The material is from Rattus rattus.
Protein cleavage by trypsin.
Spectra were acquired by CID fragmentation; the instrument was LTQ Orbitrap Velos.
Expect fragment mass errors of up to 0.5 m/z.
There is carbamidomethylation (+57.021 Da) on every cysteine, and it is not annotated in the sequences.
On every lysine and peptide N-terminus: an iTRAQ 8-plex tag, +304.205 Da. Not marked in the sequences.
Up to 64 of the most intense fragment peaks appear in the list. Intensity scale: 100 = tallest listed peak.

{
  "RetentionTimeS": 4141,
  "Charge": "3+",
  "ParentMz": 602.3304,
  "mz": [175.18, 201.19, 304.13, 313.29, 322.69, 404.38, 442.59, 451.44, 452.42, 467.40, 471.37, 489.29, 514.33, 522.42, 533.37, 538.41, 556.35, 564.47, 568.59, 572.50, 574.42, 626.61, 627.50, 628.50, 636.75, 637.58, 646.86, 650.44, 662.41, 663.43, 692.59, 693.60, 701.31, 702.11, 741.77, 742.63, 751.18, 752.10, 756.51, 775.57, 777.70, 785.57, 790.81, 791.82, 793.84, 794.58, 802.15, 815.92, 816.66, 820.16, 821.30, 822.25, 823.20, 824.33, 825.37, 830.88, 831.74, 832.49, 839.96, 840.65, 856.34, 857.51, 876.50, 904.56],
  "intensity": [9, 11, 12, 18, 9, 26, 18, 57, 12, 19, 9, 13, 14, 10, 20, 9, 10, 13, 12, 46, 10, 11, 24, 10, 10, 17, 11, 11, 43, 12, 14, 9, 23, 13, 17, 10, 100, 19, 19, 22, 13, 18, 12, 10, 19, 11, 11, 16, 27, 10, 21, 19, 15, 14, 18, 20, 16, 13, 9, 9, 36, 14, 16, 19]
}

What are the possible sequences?
VEELEQELARER, probability 0.90

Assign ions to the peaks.
175.18 [y1], 304.13 [y2], 404.38 [b1], 451.44 [y7++], 514.33 [y4-NH3], 533.37 [b2], 572.50 [y9++], 662.41 [b3], 663.43 [b3 M+1], 751.18 [b10++], 775.57 [b4], 815.92 [b11++], 904.56 [b5]

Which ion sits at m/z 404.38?
m/z: 404.38 | Ion: b1 | Description: the first residue (V), charge 1+